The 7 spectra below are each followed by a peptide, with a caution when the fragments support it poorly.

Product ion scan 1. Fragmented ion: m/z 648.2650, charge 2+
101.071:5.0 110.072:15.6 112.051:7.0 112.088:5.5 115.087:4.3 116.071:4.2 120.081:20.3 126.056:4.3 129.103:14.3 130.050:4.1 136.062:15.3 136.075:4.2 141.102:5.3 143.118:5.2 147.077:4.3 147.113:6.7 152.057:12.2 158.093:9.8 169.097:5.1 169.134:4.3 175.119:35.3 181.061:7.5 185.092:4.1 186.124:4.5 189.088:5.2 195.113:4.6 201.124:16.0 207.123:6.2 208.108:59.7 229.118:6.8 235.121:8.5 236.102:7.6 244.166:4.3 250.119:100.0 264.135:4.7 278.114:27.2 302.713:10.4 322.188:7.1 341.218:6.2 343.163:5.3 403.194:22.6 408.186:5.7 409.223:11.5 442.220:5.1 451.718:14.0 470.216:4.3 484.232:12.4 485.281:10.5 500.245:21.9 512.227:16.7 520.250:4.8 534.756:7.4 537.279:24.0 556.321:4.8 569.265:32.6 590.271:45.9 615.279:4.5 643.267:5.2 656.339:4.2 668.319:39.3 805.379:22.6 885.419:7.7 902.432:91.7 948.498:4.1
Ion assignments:
175.119: y1
322.188: y2
409.223: y3
537.279: y4
668.319: y5
805.379: y6
403.194: y6^2
902.432: y7
451.718: y7^2
500.245: y8^2
130.050: b1
158.093: y1-NH3
520.250: y4-NH3
534.756: y9-H3PO4^2
512.227: b9-H3PO4^2
195.113: int PP
207.123: int PH-CO
235.121: int PH
101.071: immonium Q
110.072: immonium H
112.088: immonium R-NH3
120.081: immonium F
Best hit: (+42.01)-SS(+79.97)PPHMQSFR
Estimated confidence: 95%
Modifications: acetylation on the N-terminus and phosphorylation on S2
Formula: C52H79N16O19PS
Intensity explained: 44%
Cleavages seen: 9 of 9

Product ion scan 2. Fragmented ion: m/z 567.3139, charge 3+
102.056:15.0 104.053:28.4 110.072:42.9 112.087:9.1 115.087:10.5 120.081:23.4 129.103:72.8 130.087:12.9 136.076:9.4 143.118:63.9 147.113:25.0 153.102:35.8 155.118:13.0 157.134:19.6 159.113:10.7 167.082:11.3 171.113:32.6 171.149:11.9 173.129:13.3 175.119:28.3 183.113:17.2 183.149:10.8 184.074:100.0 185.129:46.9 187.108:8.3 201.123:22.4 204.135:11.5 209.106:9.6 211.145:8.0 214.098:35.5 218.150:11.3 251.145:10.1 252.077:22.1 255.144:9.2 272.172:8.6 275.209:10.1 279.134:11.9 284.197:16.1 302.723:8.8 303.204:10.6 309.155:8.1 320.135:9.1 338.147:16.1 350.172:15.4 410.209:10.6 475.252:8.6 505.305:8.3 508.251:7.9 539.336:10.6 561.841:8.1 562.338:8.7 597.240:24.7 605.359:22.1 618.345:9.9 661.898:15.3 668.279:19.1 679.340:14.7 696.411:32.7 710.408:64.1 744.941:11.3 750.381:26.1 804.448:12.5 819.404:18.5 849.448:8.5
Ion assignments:
175.119: y1
272.172: y2
539.336: y5
505.305: y9^2
561.841: y10^2
605.359: y11^2
661.898: y12^2
211.145: b2
255.144: y2-NH3
696.411: y13-H3PO4^2
744.941: y14-H3PO4^2
183.149: a2
112.087: immonium R-NH3
562.338: y10^2 M+1
Best hit: IPS(+79.97)LSLVNTRPAVPR
Estimated confidence: 90%
Modifications: phosphorylation on S3
Formula: C72H127N22O23P
Intensity explained: 15%
Cleavages seen: 8 of 14

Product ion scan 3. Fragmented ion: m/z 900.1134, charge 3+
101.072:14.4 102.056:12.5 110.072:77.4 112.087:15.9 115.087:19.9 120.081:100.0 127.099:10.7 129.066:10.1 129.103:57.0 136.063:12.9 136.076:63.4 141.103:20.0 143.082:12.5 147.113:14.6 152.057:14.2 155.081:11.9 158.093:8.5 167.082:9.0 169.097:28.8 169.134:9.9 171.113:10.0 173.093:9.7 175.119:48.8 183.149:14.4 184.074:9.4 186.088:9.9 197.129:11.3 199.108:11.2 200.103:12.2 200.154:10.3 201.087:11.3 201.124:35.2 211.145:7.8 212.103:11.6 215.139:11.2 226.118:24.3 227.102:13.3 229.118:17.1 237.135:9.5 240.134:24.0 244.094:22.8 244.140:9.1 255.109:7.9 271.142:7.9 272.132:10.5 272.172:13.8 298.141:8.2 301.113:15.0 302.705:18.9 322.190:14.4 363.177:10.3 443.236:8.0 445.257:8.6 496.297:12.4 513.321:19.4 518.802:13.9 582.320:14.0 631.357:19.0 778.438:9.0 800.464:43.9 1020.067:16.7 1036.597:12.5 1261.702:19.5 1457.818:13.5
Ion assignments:
175.119: y1
513.321: y4
800.464: y7
1036.597: y9
518.802: y9^2
1261.702: y11
631.357: y11^2
1457.818: y13
1020.067: y18^2
158.093: y1-NH3
496.297: y4-NH3
363.177: int PQH
445.257: int PPLH
582.320: int PPLHH
101.072: immonium Q
110.072: immonium H
112.087: immonium R-NH3
136.076: immonium Y
Best hit: SGYGQS(+79.97)PPLHHPVPQHVSTVPQLR
Estimated confidence: 60%
Other possibilities: S(+79.97)GYGQSPPLHHPVPQHVSTVPQLR [20%]; SGY(+79.97)GQSPPLHHPVPQHVSTVPQLR [10%]

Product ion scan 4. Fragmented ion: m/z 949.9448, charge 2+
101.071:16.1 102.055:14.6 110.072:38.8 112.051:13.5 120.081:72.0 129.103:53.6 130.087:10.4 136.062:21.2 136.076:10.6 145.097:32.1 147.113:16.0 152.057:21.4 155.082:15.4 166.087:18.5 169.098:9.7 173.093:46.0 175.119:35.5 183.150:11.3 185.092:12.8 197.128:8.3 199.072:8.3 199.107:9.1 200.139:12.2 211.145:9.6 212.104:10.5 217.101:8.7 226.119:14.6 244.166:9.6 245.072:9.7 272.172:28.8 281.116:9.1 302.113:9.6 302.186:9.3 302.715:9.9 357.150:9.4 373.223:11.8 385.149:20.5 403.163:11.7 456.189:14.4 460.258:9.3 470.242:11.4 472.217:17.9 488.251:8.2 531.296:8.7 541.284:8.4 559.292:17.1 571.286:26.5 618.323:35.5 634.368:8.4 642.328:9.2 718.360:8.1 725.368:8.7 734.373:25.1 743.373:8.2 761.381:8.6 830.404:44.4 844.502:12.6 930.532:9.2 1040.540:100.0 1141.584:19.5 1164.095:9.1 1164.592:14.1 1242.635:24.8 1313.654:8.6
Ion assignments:
175.119: y1
272.172: y2
373.223: y3
460.258: y4
618.323: y6
830.404: y8
1040.540: y10
1141.584: y11
1242.635: y12
1313.654: y13
488.251: b5-H3PO4
559.292: b6-H3PO4
761.381: b8-H3PO4
120.081: immonium F
Best hit: LSFGT(+79.97)ATTPLPDASSTPR
Estimated confidence: 65%
Other possibilities: LS(+79.97)FGTATTPLPDASSTPR [35%]

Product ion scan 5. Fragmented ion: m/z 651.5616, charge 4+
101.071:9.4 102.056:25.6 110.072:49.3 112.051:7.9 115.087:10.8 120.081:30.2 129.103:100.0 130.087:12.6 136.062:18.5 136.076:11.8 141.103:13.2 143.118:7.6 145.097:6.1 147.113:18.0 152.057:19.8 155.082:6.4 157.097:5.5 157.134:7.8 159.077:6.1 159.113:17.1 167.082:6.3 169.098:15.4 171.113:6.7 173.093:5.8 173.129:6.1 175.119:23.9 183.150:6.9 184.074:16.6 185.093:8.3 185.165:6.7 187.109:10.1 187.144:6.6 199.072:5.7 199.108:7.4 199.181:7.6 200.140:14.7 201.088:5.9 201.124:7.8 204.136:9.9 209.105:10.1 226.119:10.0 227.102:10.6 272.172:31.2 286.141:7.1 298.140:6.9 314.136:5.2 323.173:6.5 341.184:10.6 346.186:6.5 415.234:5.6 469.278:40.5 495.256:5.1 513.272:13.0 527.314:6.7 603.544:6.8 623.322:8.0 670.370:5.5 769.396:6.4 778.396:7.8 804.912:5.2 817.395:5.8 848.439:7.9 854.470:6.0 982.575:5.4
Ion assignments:
147.113: y1
469.278: y4
854.470: y7
982.575: y8
670.370: y11^2
200.140: b2
513.272: b5
341.184: b7^2
129.103: y1-H2O
130.087: y1-NH3
769.396: y13-H3PO4^2
804.912: y14-H3PO4^2
848.439: y15-H3PO4^2
495.256: b5-H2O
101.071: immonium Q
102.056: immonium E
Best hit: AKSPEPAESAS(+79.97)EDELKEQKPPQK
Estimated confidence: 80%
Other possibilities: AKSPEPAES(+79.97)ASEDELKEQKPPQK [20%]

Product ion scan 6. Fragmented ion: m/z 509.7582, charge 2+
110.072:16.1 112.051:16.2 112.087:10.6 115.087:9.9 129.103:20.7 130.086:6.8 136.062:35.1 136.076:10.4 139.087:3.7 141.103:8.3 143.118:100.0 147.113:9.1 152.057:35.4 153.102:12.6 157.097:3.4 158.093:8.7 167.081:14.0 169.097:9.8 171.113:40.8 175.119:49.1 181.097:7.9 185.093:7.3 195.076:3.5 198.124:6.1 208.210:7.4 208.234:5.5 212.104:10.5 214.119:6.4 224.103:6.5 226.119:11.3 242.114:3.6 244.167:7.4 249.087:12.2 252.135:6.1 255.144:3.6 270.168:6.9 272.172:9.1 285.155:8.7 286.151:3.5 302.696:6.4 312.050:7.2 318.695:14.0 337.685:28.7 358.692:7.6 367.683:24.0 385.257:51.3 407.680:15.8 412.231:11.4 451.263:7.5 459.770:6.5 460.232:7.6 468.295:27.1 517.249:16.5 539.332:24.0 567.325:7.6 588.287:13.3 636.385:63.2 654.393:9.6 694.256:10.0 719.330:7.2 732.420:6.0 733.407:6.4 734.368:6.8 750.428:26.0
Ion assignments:
175.119: y1
385.257: y3
734.368: y6
367.683: y6^2
171.113: b2
285.155: b3
158.093: y1-NH3
468.295: y4-H3PO4
539.332: y5-H3PO4
270.168: y5-H3PO4^2
636.385: y6-H3PO4
318.695: y6-H3PO4^2
750.428: y7-H3PO4
153.102: b2-H2O
143.118: a2
141.103: int PA-CO
169.097: int PA
212.104: int NP
214.119: int VN
112.087: immonium R-NH3
Best hit: AVNPAT(+79.97)PIR
Estimated confidence: 99%
Modifications: phosphorylation on T6
Formula: C41H72N13O15P
Intensity explained: 53%
Cleavages seen: 4 of 8

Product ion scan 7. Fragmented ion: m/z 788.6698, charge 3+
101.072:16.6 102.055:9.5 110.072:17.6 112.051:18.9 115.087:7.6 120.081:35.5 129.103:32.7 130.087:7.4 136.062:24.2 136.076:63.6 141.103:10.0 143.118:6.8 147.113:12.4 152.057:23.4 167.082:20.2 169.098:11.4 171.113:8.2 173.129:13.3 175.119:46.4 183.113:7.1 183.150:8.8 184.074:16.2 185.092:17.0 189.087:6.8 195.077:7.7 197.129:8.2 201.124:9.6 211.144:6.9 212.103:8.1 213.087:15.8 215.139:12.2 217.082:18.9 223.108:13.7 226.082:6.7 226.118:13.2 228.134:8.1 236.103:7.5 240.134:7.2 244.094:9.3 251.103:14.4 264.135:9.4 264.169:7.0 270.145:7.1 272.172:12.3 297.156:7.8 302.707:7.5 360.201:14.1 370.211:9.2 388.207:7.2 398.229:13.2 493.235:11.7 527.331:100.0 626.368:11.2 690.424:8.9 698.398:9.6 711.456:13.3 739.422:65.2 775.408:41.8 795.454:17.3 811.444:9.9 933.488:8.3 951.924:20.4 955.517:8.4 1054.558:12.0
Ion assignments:
175.119: y1
493.235: y5
775.408: y8
388.207: y8^2
251.103: b2
951.924: y19-H3PO4^2
223.108: a2
228.134: int IGG
101.072: immonium Q
102.055: immonium E
136.076: immonium Y
Best hit: YSIGGAS(+79.97)DDEEEQKPGKGSSSR
Estimated confidence: 60%
Other possibilities: another sequence or form [40%]

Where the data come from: Sample source (organism): Neurospora crassa. Digestion: trypsin. MS instrument: Q Exactive.